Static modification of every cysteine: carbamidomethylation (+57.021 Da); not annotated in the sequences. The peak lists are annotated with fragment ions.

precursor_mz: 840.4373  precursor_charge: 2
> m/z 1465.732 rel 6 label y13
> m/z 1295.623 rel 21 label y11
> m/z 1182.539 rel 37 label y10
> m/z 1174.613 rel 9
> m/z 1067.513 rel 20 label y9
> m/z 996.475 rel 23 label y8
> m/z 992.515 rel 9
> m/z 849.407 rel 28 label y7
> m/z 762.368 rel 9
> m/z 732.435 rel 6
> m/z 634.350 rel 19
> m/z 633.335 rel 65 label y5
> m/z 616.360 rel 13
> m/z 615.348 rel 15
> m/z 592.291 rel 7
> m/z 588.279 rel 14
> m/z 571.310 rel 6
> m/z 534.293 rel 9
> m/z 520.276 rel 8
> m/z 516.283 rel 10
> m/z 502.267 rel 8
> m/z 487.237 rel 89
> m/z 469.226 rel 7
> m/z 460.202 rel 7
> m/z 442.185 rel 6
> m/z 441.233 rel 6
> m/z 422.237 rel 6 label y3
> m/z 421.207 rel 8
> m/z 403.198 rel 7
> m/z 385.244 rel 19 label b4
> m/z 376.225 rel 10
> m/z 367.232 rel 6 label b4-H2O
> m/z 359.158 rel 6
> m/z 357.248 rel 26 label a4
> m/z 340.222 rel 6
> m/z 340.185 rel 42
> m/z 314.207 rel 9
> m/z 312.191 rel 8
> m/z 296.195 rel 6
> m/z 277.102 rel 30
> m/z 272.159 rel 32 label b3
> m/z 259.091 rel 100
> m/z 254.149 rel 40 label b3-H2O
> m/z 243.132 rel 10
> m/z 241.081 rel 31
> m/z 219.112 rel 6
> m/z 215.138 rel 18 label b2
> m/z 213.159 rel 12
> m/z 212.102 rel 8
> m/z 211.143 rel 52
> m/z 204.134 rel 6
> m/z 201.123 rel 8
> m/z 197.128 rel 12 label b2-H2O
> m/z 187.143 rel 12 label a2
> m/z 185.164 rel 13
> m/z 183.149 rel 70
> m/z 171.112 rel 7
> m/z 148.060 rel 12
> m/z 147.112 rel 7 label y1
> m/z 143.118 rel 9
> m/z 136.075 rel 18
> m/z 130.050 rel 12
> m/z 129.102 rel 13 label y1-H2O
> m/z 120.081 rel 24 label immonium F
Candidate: LTGLLDAFSEPNFQK
Probability correct: 99%
Mass error: +2.0 ppm
Matched intensity: 35%
Bonds covered: 10 of 14

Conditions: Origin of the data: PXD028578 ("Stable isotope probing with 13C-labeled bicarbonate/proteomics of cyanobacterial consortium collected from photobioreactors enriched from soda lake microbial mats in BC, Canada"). Experimental condition: organism: cyanobacterial consortium (Candidatus Phormidium alkaliphilum with heterotrophic bacteria); material: cell pellet; treatment: 13C-bicarbonate (2% 13C); setting: stirred photobioreactor, 16:8 h light:dark. The peptides result from digestion with trypsin. Instrument and fragmentation method: Q Exactive, HCD.